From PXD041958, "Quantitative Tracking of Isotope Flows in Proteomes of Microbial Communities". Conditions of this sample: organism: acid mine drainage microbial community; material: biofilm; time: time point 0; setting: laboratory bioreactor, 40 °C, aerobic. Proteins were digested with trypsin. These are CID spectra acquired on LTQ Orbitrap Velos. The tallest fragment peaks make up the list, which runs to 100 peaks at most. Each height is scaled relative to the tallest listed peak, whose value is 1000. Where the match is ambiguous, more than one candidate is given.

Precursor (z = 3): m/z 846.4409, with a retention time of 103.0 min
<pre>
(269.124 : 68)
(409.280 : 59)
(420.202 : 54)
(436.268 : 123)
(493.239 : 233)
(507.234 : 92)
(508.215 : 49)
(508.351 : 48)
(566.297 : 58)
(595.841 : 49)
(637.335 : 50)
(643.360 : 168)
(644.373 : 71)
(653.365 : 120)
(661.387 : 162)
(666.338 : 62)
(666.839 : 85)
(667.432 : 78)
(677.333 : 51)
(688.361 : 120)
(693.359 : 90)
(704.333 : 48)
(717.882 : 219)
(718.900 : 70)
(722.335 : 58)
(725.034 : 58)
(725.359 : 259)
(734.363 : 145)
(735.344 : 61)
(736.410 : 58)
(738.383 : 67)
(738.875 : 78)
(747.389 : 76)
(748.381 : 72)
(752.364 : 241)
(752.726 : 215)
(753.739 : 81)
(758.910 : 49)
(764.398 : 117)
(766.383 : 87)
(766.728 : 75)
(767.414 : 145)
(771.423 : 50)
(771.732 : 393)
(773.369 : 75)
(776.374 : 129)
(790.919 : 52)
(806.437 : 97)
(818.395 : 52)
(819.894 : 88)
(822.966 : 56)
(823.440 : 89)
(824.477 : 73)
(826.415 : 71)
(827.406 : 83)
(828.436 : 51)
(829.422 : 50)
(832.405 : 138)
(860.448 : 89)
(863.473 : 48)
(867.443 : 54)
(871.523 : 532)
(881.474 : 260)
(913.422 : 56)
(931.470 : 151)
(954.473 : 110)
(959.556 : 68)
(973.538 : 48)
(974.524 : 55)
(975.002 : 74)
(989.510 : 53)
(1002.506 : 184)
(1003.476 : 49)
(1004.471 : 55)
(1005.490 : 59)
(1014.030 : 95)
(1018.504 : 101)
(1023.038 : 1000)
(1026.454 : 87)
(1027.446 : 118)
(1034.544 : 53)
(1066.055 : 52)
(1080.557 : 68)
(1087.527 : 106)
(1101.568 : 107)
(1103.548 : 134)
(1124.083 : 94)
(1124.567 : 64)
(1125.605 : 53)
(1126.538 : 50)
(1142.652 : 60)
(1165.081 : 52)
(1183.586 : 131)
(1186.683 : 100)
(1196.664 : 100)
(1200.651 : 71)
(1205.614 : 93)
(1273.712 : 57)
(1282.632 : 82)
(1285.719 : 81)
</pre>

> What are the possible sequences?
  [Gln->pyro-Glu]-QLGPNPWDLVEDRYPIGTIVSGK - 0.99

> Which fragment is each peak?
269.124  int GPN
436.268  y9 2+
493.239  b5
595.841  y11 2+
653.365  y12 2+
661.387  y7
717.882  y13 2+
748.381  a7
752.364  b13 2+
752.726  y20 3+
758.910  y14-NH3 2+
767.414  y14 2+
771.732  y21 3+
776.374  b7
871.523  y9
881.474  y16 2+
974.524  y17 2+
1004.471  b9
1014.030  y18-H2O 2+
1023.038  y18 2+
1103.548  b10
1124.083  b20 2+